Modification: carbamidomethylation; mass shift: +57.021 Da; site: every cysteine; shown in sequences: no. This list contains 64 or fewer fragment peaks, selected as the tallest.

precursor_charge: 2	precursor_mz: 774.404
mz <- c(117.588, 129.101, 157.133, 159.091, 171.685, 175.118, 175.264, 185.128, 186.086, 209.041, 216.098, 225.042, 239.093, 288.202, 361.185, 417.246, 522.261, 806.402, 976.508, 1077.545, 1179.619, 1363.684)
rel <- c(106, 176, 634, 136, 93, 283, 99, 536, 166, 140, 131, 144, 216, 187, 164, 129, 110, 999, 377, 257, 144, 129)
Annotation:
- y1 +R, 175.118
- y2 +L, 288.202
- y3 +E, 417.246
- y6 +PYE, 806.402
- y8 +GI, 976.508
- y9 +T, 1077.545
- y12 +ANT, 1363.684
- b2 +AI, 185.128
- a2, 157.133
- internal AN, 186.086
- internal NT, 216.098
Assignment: AIANTTGIPYEELR
Reliability: firm, 99%
Formula: C68H110N18O23; Share of listed intensity explained: 71%; Bonds covered: 7 of 13; Protein: Putative Lytic murein transglycosylase (NITMOv2_3778, A0A0K2GH38); Order taken from the database: A1-I2, A3-T5, G7-I8, P9-E11

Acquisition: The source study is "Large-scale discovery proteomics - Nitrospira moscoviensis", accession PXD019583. This one is from Nitrospira moscoviensis. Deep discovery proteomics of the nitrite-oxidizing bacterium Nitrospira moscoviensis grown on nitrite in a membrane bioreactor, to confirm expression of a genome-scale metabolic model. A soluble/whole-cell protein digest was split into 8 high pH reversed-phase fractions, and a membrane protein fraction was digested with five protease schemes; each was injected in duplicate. Peptides were produced with trypsin as the protease. The measurements were made on Q Exactive.